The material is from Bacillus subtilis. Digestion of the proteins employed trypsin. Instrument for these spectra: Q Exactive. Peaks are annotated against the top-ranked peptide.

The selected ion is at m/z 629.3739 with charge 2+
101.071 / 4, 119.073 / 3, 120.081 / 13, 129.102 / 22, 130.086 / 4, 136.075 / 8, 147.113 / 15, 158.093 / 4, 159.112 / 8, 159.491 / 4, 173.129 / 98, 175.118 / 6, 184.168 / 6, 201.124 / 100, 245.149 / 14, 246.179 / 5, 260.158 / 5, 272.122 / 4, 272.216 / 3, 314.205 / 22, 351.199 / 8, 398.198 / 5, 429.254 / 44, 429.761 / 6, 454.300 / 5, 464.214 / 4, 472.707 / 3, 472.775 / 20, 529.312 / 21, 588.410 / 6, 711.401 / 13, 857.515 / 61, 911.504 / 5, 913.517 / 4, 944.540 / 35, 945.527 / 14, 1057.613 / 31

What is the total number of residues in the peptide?
Peptide length = 12 residues.

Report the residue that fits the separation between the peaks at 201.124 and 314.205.
A difference of 113.081 is observed; it matches leucine or isoleucine (L/I), residue mass 113.084.

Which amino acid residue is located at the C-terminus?
K, that is, lysine.

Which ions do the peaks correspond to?
147.113	y1 +K
246.179	y2 +V
588.410	y5 +KIT
857.515	y8 +PGD
429.254	y8^2
944.540	y9 +S
472.775	y9^2
1057.613	y10 +L
529.312	y10^2
201.124	b2 +TV
314.205	b3 +L
911.504	b9
129.102	y1-H2O
130.086	y1-NH3
173.129	a2

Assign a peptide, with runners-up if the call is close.
TVLSPGDKITVK, 0.99

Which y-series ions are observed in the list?
y1, y2, y5, y8, y9 and y10.

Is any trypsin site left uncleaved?
Total missed: 1 (after K8).

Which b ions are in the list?
b2, b3 and b9.

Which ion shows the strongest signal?
Assignment for m/z 201.124: b2, i.e. the first 2 residues (TV), charge 1+.